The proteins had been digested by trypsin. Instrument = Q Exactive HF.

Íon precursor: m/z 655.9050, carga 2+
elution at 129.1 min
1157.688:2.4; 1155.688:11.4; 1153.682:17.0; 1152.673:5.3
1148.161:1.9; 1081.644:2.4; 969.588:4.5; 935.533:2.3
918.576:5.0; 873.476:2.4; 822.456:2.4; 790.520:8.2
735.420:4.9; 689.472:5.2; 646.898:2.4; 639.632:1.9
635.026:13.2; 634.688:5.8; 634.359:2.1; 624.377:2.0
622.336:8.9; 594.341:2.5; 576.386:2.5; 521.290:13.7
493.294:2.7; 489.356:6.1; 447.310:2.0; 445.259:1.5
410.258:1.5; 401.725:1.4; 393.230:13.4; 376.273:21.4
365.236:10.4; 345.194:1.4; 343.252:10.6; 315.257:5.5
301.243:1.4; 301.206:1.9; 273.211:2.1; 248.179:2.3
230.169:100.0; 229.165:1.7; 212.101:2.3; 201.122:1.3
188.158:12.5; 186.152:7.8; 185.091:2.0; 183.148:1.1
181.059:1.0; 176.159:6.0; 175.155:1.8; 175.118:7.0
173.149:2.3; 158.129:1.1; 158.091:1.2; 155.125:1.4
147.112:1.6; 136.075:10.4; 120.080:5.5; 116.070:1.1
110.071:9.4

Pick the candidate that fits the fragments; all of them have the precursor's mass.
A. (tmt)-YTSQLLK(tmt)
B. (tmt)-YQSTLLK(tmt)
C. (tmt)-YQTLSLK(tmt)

C fits best. Count the b and y ions that match: 6 for A, 8 for B and 12 for C.

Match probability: 99%
Explained peaks: 136.075 (Imm-Y), 230.169 (whole tag), 365.236 (a1), 376.273 (y1), 393.230 (b1), 489.356 (y2), 493.294 (a2), 521.290 (b2), 576.386 (y3), 594.341 (a3), 622.336 (b3), 646.898 (prec-H2O^2), 689.472 (y4), 735.420 (b4), 790.520 (y5), 822.456 (b5), 918.576 (y6), 935.533 (b6)